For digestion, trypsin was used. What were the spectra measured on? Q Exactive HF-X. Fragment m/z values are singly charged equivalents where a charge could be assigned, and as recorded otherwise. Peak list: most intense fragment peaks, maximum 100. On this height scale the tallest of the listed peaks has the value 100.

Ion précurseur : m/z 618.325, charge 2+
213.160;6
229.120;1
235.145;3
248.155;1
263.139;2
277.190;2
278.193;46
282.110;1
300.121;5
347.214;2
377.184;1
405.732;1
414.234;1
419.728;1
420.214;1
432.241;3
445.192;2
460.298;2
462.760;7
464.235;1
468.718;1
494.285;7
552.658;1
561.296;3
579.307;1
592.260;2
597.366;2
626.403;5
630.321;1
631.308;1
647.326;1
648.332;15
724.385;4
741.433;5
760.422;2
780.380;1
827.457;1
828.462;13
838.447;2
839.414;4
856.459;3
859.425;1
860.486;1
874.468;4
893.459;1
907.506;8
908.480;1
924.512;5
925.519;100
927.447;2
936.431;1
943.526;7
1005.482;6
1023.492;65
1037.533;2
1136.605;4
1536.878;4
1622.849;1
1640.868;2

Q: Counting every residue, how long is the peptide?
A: It contains 10 residues.

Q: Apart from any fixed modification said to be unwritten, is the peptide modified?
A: Yes. To be listed: a SILAC label on K6, phosphorylation on S8 and a heavy SILAC label on R10.

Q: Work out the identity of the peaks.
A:
m/z 213.16: b2
m/z 248.16: internal-DK(+4.03)
m/z 278.19: y2
m/z 282.11: internal-PSD-H2O
m/z 300.12: internal-PSD
m/z 347.21: y3-H3PO4
m/z 420.21: y6++
m/z 432.24: internal-PSDK(+4.03)
m/z 445.19: y3
m/z 494.29: y4-H3PO4
m/z 579.31: internal-PSDK(+4.03)F
m/z 592.26: y4
m/z 626.40: y5-H3PO4
m/z 724.39: y5
m/z 741.43: y6-H3PO4
m/z 828.46: y7-H3PO4
m/z 839.41: y6
m/z 860.49: b8-H3PO4
m/z 925.52: y8-H3PO4
m/z 1005.48: y8-H2O
m/z 1023.49: y8

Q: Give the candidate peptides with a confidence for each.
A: LVPSDK(+4.03)FS(+79.97)PR(+6.02)
Estimated probability: 99%
Competing matches: -

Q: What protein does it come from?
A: Centrosomal protein of 170 kDa (CEP170, Q5SW79), residues 1191 to 1200.

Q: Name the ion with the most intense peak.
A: m/z 925.519 represents y8-H3PO4, namely the last 8 residues (PSDKFSPR), charge 1+ after loss of phosphoric acid.